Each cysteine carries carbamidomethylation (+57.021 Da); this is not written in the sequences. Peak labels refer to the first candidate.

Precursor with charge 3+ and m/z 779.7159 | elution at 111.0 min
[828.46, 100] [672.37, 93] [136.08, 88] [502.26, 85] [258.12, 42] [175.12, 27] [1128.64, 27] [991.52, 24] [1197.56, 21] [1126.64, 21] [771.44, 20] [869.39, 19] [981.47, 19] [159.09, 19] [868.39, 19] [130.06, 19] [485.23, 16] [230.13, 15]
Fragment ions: {"175.12": "y(1) +R", "502.26": "y(4) +PTE", "672.37": "y(6) +GL", "771.44": "y(7) +V", "828.46": "y(8) +G", "991.52": "y(9) +Y", "868.39": "b(8)", "981.47": "b(9) +I", "485.23": "y(4)-NH3", "1197.56": "b(11)-H2O", "136.08": "Y immonium", "869.39": "b(8) isotope"}
Putative peptide: LPNAPDMEIFSMYGVGLPTER, 90%
Elemental formula: C104H161N25O32S2; From protein: phospholipid:diacylglycerol acyltransferase (KK1_018249, A0A151T9D0); Residues: 439-459; Species: Cajanus cajan; Precursor neutral mass: 2336.126 Da; Stretches of unproven order: L1-E8, F10-M12, G16-L17, P18-E20

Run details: The sample was sourced from Cajanus cajan. enzyme=trypsin. Mass spectrometer used: Q Exactive HF.